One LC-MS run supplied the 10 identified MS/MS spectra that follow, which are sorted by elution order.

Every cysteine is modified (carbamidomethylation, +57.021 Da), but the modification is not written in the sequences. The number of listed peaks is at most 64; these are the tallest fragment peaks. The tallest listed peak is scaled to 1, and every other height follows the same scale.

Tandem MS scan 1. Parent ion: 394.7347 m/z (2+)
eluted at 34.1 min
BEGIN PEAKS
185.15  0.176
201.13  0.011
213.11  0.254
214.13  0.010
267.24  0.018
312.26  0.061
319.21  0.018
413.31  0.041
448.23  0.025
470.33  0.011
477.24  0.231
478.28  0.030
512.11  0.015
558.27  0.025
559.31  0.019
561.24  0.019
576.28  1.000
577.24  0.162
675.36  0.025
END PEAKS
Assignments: 319.21 [y3+], 477.24 [y5+], 576.28 [y6+], 675.36 [y7+], 213.11 [b2+], 312.26 [b3+], 413.31 [b4+], 470.33 [b5+], 558.27 [y6-H2O+], 185.15 [a2+], 478.28 [y5+ M+1], 577.24 [y6+ M+1]
Possible identities:
1) IVVTGGSR (0.99)
Chemical formula: C33H61N11O11; Explained intensity: 95%; Precursor neutral mass: 787.455 Da; Order not fixed by the main ion series: G6-R8

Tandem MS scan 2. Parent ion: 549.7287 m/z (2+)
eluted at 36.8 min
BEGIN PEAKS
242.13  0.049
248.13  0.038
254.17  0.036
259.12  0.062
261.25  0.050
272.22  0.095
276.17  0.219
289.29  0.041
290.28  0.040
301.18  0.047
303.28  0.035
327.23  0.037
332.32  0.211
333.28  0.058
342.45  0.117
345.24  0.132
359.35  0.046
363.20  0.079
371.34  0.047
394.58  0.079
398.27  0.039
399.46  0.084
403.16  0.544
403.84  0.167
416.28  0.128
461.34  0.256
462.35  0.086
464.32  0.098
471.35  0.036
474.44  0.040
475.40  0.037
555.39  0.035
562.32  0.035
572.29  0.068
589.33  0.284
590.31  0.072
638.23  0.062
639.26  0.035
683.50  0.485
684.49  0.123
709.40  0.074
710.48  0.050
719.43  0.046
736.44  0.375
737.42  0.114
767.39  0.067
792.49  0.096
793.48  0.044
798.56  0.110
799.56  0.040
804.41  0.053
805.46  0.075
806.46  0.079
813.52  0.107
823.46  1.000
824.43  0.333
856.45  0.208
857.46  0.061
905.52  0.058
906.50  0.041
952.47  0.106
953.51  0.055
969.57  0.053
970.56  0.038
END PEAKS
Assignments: 332.32 [y3+], 461.34 [y4+], 589.33 [y5+], 736.44 [y6+], 823.46 [y7+], 276.17 [b2+], 363.20 [b3+], 638.23 [b5+], 767.39 [b6+], 952.47 [b8+], 719.43 [y6-NH3+], 805.46 [y7-H2O+], 345.24 [b3-H2O+], 248.13 [a2+], 462.35 [y4+ M+1], 590.31 [y5+ M+1], 737.42 [y6+ M+1], 953.51 [b8+ M+1]
Possible identities:
1) DCSFQEGQK (0.99)
Chemical formula: C44H67N13O18S; Explained intensity: 44%; Precursor neutral mass: 1097.443 Da; Order not fixed by the main ion series: D1-C2, G7-Q8

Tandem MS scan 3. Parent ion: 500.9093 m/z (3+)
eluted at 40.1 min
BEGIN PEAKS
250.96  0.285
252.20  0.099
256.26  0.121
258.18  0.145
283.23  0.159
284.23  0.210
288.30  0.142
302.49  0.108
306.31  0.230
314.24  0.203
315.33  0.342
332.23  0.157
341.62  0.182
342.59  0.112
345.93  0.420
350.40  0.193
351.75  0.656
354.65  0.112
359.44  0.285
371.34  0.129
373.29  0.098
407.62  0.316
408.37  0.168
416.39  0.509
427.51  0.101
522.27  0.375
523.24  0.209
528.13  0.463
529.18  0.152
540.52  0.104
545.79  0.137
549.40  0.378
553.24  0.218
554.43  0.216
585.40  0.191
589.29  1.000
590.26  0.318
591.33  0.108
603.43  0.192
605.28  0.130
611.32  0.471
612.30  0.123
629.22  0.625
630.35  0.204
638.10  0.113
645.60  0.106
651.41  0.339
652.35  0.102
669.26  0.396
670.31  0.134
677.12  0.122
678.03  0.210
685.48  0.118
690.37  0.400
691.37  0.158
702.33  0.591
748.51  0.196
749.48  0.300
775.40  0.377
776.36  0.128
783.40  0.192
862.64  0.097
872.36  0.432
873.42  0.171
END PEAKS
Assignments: 589.29 [y5+], 775.40 [y6+], 872.36 [y7+], 585.40 [y10++], 332.23 [b3+], 528.13 [b5+], 629.22 [b6+], 315.33 [b6++], 549.40 [b10++], 678.03 [b12++], 529.18 [b5+ M+1], 590.26 [y5+ M+1], 630.35 [b6+ M+1], 776.36 [y6+ M+1], 873.42 [y7+ M+1]
Possible identities:
1) GHHPVTPWGQPCK (0.98)
Chemical formula: C67H97N21O17S; Explained intensity: 33%; Precursor neutral mass: 1499.706 Da; Order not fixed by the main ion series: G1-H3, P4-V5, G9-Q10, P11-C12

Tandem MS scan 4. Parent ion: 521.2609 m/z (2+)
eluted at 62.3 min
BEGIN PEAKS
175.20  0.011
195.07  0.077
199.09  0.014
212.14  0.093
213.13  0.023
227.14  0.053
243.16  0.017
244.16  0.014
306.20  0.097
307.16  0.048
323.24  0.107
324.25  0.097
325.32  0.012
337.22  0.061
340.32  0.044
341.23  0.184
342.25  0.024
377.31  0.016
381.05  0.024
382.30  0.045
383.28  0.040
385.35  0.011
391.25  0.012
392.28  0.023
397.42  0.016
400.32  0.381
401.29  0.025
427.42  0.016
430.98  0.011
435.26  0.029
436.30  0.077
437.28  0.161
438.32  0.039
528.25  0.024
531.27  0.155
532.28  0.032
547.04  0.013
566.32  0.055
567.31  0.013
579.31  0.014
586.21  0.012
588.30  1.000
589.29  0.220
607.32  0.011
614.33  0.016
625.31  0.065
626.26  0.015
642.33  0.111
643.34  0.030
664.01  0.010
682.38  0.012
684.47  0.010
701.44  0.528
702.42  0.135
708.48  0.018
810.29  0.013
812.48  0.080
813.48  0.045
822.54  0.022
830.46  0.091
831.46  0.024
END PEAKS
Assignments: 400.32 [y4+], 531.27 [y5+], 588.30 [y6+], 701.44 [y7+], 830.46 [y8+], 212.14 [b2+], 341.23 [b3+], 642.33 [b6+], 382.30 [y4-H2O+], 812.48 [y8-H2O+], 195.07 [b2-NH3+], 323.24 [b3-H2O+], 436.30 [b4-H2O+], 437.28 [b4-NH3+], 625.31 [b6-NH3+], 401.29 [y4+ M+1], 438.32 [b4-NH3+ M+1], 532.28 [y5+ M+1], 589.29 [y6+ M+1], 626.26 [b6-NH3+ M+1], 643.34 [b6+ M+1], 702.42 [y7+ M+1], 831.46 [y8+ M+1]
Possible identities:
1) NPELGMPAGR (0.99)
Chemical formula: C43H72N14O14S; Explained intensity: 79%; Precursor neutral mass: 1040.507 Da; Order not fixed by the main ion series: N1-P2, P7-R10

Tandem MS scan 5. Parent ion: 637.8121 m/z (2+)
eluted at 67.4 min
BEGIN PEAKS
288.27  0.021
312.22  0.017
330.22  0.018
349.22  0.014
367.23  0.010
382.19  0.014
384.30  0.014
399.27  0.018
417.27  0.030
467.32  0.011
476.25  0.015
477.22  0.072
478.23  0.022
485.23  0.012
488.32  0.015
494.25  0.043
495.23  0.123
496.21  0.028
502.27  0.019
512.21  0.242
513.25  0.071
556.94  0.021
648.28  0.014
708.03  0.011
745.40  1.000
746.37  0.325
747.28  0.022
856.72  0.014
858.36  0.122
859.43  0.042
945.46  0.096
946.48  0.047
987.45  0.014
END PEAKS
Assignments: 288.27 [y2+], 488.32 [y4+], 745.40 [y6+], 945.46 [y8+], 858.36 [b9+], 987.45 [b10+], 556.94 [y10-H2O++], 512.21 [b6-H2O+], 746.37 [y6+ M+1], 859.43 [b9+ M+1], 946.48 [y8+ M+1]
Possible identities:
1) GSGQSLPCAELR (0.99)
Chemical formula: C51H87N17O19S; Explained intensity: 76%; Precursor neutral mass: 1273.610 Da; Order not fixed by the main ion series: G1-Q4, S5-L6, P7-C8, L11-R12

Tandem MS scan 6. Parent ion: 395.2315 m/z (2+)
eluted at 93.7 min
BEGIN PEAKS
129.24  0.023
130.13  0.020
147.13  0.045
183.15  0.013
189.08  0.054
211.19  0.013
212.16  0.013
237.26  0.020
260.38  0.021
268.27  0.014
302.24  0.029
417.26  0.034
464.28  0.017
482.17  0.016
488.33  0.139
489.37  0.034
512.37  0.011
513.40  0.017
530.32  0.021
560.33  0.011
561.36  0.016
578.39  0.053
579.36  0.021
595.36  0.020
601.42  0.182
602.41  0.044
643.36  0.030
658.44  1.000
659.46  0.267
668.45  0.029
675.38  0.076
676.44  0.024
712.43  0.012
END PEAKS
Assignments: 147.13 [y1+], 488.33 [y4+], 601.42 [y5+], 658.44 [y6+], 189.08 [b2+], 302.24 [b3+], 417.26 [b4+], 530.32 [b5+], 643.36 [b6+], 489.37 [y4+ M+1], 602.41 [y5+ M+1], 659.46 [y6+ M+1]
Possible identities:
1) MGIDLIK (0.99)
Chemical formula: C35H64N8O10S; Explained intensity: 80%; Precursor neutral mass: 788.448 Da; Order not fixed by the main ion series: none

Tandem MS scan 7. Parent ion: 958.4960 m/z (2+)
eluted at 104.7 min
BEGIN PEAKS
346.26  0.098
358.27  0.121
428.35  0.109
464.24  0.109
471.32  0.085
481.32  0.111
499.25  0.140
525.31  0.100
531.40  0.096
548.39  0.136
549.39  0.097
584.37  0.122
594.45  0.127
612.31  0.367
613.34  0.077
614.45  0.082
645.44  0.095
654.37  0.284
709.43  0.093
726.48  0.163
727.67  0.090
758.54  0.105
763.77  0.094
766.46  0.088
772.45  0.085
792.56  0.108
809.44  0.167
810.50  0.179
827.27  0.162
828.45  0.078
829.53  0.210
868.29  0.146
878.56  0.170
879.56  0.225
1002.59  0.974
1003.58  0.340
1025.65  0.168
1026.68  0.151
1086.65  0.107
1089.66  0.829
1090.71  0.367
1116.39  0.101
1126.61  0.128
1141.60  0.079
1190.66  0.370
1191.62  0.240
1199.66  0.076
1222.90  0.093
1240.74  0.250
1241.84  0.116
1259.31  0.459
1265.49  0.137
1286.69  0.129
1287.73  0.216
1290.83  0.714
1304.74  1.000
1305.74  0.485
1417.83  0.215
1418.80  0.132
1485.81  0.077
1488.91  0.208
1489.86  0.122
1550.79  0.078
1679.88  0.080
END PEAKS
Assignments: 531.40 [y5+], 645.44 [y6+], 758.54 [y7+], 1002.59 [y9+], 1089.66 [y10+], 1190.66 [y11+], 1304.74 [y12+], 1417.83 [y13+], 1488.91 [y14+], 428.35 [b5+], 499.25 [b6+], 612.31 [b7+], 726.48 [b8+], 1286.69 [y12-H2O+], 1287.73 [y12-NH3+], 481.32 [b6-H2O+], 594.45 [b7-H2O+], 810.50 [b9-NH3+], 1141.60 [b12-NH3+], 471.32 [a6+], 584.37 [a7+], 709.43 [b8-NH3+ or y13++], 809.44 [b9-H2O+ or y15++], 613.34 [b7+ M+1], 727.67 [b8+ M+1], 1003.58 [y9+ M+1], 1090.71 [y10+ M+1], 1191.62 [y11+ M+1], 1305.74 [y12+ M+1], 1418.80 [y13+ M+1], 1489.86 [y14+ M+1]
Possible identities:
1) SPGGEAINTSPM[Oxidation]LNSALLK (0.99)
Chemical formula: C81H138N22O29S; Explained intensity: 60%; Precursor neutral mass: 1914.977 Da; Order not fixed by the main ion series: S1-E5, P11-M12, S15-K19

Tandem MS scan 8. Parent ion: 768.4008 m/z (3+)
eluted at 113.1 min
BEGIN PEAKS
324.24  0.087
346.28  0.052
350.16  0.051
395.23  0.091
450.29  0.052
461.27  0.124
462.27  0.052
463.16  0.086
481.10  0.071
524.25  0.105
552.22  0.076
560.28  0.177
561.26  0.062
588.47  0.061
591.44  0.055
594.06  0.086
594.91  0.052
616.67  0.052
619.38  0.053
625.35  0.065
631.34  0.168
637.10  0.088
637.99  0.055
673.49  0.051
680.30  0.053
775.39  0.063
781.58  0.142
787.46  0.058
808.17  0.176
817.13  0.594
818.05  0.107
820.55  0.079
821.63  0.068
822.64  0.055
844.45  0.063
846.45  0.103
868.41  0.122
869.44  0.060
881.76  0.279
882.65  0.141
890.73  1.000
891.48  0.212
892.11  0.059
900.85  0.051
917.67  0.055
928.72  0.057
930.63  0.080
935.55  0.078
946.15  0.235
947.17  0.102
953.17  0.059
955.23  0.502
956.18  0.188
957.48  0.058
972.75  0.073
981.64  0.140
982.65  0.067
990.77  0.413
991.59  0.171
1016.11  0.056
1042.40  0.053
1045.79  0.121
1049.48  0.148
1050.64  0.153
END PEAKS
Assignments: 868.41 [y8+], 591.44 [y11++], 781.58 [y14++], 817.13 [y15++], 890.73 [y16++], 594.06 [y16+++], 955.23 [y17++], 637.10 [y17+++], 990.77 [y18++], 324.24 [b3+], 395.23 [b4+], 524.25 [b5+], 1050.64 [b19++], 946.15 [y17-H2O++], 981.64 [y9+ or y18-H2O++], 869.44 [y8+ M+1]
Possible identities:
1) [Gln->pyro-Glu]-QVIAEFANEHTVIHTANLQGK (0.90)
Chemical formula: C102H159N29O32; Explained intensity: 47%; Precursor neutral mass: 2302.181 Da; Order not fixed by the main ion series: Q1-I3, N8-H10, T11-I13, H14-Q19, G20-K21

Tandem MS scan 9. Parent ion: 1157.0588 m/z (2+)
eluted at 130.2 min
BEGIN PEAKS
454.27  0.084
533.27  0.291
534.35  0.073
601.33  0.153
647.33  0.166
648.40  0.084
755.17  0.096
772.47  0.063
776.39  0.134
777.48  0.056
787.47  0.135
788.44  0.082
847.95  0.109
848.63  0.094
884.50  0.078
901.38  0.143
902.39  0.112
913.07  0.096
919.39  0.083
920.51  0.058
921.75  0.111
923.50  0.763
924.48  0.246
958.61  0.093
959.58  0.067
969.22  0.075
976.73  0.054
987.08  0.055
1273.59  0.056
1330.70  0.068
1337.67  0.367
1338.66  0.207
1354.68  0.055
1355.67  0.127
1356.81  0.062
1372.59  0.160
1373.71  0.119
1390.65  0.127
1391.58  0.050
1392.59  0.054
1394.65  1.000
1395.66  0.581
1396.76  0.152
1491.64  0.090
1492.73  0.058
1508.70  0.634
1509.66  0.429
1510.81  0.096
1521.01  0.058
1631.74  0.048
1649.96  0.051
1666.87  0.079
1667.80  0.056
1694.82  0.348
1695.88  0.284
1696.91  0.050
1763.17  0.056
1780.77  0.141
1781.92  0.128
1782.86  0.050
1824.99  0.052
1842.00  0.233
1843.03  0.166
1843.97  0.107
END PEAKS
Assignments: 533.27 [y5+], 647.33 [y6+], 776.39 [y7+], 923.50 [y8+], 1337.67 [y12+], 1394.65 [y13+], 1508.70 [y14+], 755.17 [y14++], 1694.82 [y15+], 847.95 [y15++], 1842.00 [y16+], 921.75 [y16++], 919.39 [b8+], 1390.65 [b13+], 1666.87 [b15+], 1780.77 [b16+], 1491.64 [y14-NH3+], 454.27 [b5-H2O+], 601.33 [b6-H2O+], 787.47 [b7-H2O+], 901.38 [b8-H2O+], 1372.59 [b13-H2O+], 534.35 [y5+ M+1], 648.40 [y6+ M+1], 788.44 [b7-H2O+ M+1], 920.51 [b8+ M+1], 924.48 [y8+ M+1], 1338.66 [y12+ M+1], 1373.71 [b13-H2O+ M+1], 1391.58 [b13+ M+1], 1395.66 [y13+ M+1], 1492.73 [y14-NH3+ M+1], 1509.66 [y14+ M+1], 1667.80 [b15+ M+1], 1695.88 [y15+ M+1], 1781.92 [b16+ M+1], 1843.03 [y16+ M+1]
Possible identities:
1) EAGTIFWNGPM[Oxidation]GIFENPAFAK (0.90)
Chemical formula: C108H153N25O30S; Explained intensity: 80%; Precursor neutral mass: 2312.103 Da; Order not fixed by the main ion series: E1-I5, P10-I13, P17-K21

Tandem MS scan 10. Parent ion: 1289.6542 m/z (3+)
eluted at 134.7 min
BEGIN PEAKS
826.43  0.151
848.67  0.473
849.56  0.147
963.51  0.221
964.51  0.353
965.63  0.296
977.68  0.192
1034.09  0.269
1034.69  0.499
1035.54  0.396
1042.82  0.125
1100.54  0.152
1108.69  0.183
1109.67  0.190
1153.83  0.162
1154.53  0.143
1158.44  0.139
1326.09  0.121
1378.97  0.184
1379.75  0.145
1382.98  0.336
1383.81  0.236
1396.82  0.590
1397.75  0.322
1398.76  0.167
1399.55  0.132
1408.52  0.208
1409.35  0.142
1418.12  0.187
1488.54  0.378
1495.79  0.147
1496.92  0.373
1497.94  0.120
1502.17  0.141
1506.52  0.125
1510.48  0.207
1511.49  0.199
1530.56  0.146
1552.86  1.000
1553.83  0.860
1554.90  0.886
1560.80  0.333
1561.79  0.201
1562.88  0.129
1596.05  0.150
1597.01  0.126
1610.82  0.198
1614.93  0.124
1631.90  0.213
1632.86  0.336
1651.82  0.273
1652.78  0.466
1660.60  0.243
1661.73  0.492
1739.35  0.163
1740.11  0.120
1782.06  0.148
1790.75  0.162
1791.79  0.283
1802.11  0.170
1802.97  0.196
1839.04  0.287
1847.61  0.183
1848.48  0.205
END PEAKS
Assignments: 848.67 [y7+], 977.68 [y8+], 1034.69 [y9+], 1396.82 [y12+], 1495.79 [y13+], 1552.86 [y14+], 1154.53 [y22++], 1382.98 [y26++], 1739.35 [y33++], 1560.80 [b14+], 1631.90 [b15+], 1802.11 [b17+], 1108.69 [b21++], 1158.44 [b22++], 1510.48 [b29++], 1596.05 [b31++], 1660.60 [b32++], 1790.75 [b34++], 1614.93 [b15-NH3+], 1408.52 [b27-H2O++], 849.56 [y7+ M+1], 1035.54 [y9+ M+1], 1397.75 [y12+ M+1], 1561.79 [b14+ M+1]
Possible identities:
1) FDQGVTIDQVRDSVAGLDLGEVGVQSFGEGNEFIIR (0.90)
Chemical formula: C169H264N46O58; Explained intensity: 41%; Precursor neutral mass: 3865.941 Da; Order not fixed by the main ion series: F1-Q3, G4-V10, R11-V14, G16-L17, D18-E21, Q25-F27, G30-N31, F33-I34, I35-R36

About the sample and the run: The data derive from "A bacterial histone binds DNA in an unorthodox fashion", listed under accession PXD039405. Experimental condition: organism: Bdellovibrio bacteriovorus; material: cells; extract: sucrose gradient top fraction (soluble cytosolic proteins); method: LTQ Orbitrap Velos, CID, 120 min stepped gradient. Digestion was done with trypsin. Fragmentation | CID. Expect fragment mass errors of up to 0.5 m/z.